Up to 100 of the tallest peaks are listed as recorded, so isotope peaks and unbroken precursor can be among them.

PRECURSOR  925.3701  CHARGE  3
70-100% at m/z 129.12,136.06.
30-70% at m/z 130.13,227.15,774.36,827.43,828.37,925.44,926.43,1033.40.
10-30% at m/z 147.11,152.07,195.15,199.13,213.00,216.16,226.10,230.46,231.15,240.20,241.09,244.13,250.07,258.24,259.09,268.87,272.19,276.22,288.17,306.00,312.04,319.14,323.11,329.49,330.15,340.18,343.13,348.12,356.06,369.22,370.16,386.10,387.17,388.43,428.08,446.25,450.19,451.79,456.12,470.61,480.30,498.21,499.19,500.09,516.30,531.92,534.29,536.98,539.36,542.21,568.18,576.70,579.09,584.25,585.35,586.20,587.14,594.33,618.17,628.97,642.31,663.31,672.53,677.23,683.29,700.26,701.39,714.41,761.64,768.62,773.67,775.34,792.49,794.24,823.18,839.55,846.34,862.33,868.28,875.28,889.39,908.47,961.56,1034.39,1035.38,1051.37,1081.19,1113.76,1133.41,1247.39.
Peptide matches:
1. EEKESDDKPEIEDVGS[Phospho]DEEEEEK	90%
2. EEKES[Phospho]DDKPEIEDVGSDEEEEEK	5%
PTMs: phosphorylation on S16
Monoisotopic mass: 2773.0862 Da
Share of listed intensity explained: 25%
From protein: Heat shock protein HSP 90-alpha (Hsp90aa1, P07901)
Position in protein: 248-270
Organism: Mus musculus
Precursor neutral mass: 2773.088 Da
Residues whose order the peaks leave open: E1-K3, S5-K8, P9-E10, I11-D17
Assignments for the leading candidate:
  147.11 y1+
  276.22 y2+
  534.29 y4+
  663.31 y5+
  792.49 y6+
  794.24 y13++
  387.17 b3+
  516.30 b4+
  961.56 b8+
  594.33 b10++
  129.12 y1-H2O+
  774.36 y6-H2O+
  889.39 y7-H2O+
  1033.40 y9-H3PO4+
  241.09 b2-H2O+
  369.22 b3-H2O+
  498.21 b4-H2O+
  700.26 b6-H2O+
  231.15 a2+
  775.34 y6-H2O+ iso1
  1034.39 y9-H3PO4+ iso1

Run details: The origin of the sample is Mus musculus. Mass spectrometer used: Orbitrap Fusion Lumos. MS2 resolution: low (0.5 m/z tolerance).